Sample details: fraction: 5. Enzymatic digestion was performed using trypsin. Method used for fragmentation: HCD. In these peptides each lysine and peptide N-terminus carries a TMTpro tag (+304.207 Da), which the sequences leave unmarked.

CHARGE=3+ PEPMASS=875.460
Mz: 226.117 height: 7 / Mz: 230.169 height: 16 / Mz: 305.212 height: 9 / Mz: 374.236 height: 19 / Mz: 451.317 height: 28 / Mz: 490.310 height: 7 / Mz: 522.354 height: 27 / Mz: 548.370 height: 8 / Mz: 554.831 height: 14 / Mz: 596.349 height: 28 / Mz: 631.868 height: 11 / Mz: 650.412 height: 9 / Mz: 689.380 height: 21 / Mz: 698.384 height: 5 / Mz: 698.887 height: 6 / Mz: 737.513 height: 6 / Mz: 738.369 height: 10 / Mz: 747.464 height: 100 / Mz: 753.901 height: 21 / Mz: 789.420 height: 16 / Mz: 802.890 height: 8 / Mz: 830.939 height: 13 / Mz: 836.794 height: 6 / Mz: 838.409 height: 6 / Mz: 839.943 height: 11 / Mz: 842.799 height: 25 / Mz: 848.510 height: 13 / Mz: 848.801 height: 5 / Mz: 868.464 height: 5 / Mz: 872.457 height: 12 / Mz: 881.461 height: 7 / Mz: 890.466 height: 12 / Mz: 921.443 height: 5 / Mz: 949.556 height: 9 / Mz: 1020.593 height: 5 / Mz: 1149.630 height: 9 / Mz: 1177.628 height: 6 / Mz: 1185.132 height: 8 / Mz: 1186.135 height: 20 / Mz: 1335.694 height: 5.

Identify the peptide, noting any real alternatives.
KQNET[+79.9663]ADEATTPQAK (prob. 99%)

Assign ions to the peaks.
747.46 = y4, 451.32 = y1, 596.35 = b5-H3PO4++, 522.35 = y2, 842.80 = precursor-H3PO4+++, 689.38 = b7-H3PO4++, 753.90 = b8-H3PO4++, 374.24 = y4++, 789.42 = b9-H3PO4++, 554.83 = b4++, 848.51 = y5, 890.47 = b11-H3PO4++, 631.87 = b6-H3PO4++, 839.94 = b10-H3PO4++, 738.37 = b7++, 305.21 = whole tag, 650.41 = y3, 1149.63 = y8, 949.56 = y6, 802.89 = b8++, 226.12 = internal PQ, 490.31 = b3++, 838.41 = b9++, 737.51 = b1, 1020.59 = y7, 1335.69 = y10

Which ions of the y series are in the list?
y1, y2, y3, y4, y5, y6, y7, y8 and y10.

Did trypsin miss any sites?
Cleavage was missed after K1, for a total of 1.